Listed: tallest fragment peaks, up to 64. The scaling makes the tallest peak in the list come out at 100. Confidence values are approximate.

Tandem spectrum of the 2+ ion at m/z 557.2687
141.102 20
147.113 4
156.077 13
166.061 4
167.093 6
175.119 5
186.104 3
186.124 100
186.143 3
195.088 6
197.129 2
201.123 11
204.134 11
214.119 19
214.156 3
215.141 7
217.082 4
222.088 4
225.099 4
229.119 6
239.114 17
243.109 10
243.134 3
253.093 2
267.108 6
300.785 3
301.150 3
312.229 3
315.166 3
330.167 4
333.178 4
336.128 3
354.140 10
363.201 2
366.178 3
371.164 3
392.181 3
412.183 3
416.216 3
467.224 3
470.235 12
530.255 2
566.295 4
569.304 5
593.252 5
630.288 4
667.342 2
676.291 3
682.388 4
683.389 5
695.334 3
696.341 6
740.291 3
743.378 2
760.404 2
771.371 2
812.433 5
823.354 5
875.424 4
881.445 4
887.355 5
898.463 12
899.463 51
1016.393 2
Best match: THDLYIQSH
Reliability: 99%
Modifications: none; Molecular formula: C49H72N14O16; Precursor error: -2.0 ppm; Bond coverage: 7 of 8; Organism: Rattus norvegicus
Fragment matches:
| m/z | ion |
|---|---|
| 239.114 | b2 |
| 156.077 | y1 |
| 243.109 | y2 |
| 354.140 | b3 |
| 630.288 | b5 |
| 225.099 | y2-H2O |
| 875.424 | y7 |
| 336.128 | b3-H2O |
| 467.224 | b4 |
| 371.164 | y3 |
| 743.378 | b6 |
| 760.404 | y6 |

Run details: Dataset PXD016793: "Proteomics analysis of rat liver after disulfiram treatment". organism=Rattus norvegicus. The study asks how long-term dietary disulfiram changes the liver proteome in relation to its anti-obesity effects. Male Sprague-Dawley rats were fed standard diet alone or supplemented with a low or high dose of disulfiram for 12 weeks (8 per group). Livers were analysed by label-free proteomics. Conditions of this sample: strain: Sprague-Dawley; material: liver; treatment: none (standard diet alone); dose: 0 mg/kg body weight; medium: standard diet; time: 12 weeks. The proteins were cleaved with trypsin. Mass spectrometer Q Exactive, fragmentation HCD.